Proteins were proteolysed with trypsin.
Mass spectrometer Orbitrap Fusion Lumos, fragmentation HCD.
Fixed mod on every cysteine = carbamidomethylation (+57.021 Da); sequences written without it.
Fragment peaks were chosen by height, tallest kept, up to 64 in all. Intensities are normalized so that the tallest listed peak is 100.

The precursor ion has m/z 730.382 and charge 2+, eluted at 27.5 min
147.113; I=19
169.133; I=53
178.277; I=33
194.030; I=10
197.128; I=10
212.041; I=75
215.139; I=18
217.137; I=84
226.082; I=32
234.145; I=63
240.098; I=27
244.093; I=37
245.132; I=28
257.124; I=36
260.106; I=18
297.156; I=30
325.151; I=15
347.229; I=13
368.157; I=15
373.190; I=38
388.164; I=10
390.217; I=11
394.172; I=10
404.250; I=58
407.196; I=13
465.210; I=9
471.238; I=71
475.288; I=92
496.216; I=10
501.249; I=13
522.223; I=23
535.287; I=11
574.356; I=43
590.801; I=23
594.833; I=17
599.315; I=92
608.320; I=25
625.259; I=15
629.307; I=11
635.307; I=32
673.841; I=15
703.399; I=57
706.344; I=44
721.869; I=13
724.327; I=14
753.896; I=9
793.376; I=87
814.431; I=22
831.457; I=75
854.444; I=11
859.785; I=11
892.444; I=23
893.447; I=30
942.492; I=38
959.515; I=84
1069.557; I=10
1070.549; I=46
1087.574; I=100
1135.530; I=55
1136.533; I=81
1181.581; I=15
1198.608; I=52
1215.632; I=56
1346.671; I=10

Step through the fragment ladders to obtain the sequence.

With a charge of 2+, the precursor at m/z 730.382 amounts to 1458.749 Da as a neutral molecule.

y series, read from the C-terminus, beginning at water plus a proton (19.018):
y1 147.113: +128.095 = K
y2 234.145: +87.032 = S
y3 347.229: +113.084 = L/I
y4 404.250: +57.021 = G
y5 475.288: +71.038 = A
y6 574.356: +99.068 = V
y7 703.399: +129.043 = E
y8 831.457: +128.058 = Q
y9 959.515: +128.058 = Q
y10 1087.574: +128.059 = Q
y11 1215.632: +128.058 = Q
y12 1346.671: +131.039 = M
Whole peptide (MH+) minus the last y ion: 113.09 = L/I

b ladder, read from the N-terminal end, beginning with a proton (1.007):
b2 245.132: +244.125 = possibly F + P, or L/I + M
b3 373.190: +128.058 = Q
b4 501.249: +128.059 = Q
b5 629.307: +128.058 = Q

LMQQQQEVAGLSK matches; calculated mass 1458.750 Da. The masses do not tell L from I, so that choice is not read from the ladders.

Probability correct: 99%
Fragment annotation: y10 1087.574 | y5 475.288 | y11-H2O++ 599.315 | a2 217.137 | y9 959.515 | y8 831.457 | y2 234.145 | y4 404.250 | y7 703.399 | y11 1215.632 | y11-NH3 1198.608 | y10-NH3 1070.549 | y6 574.356 | y9-NH3 942.492 | b3 373.190 | int(QQ) 257.124 | b2 245.132 | y11++ 608.320 | y8-NH3 814.431 | y1 147.113 | int(MQ) 260.106 | y12++ 673.841 | y3 347.229 | p-NH3++ 721.869 | b4 501.249 | y10-H2O++ 535.287 | b5 629.307 | int(MQQ) 388.164 | y10-H2O 1069.557 | y12 1346.671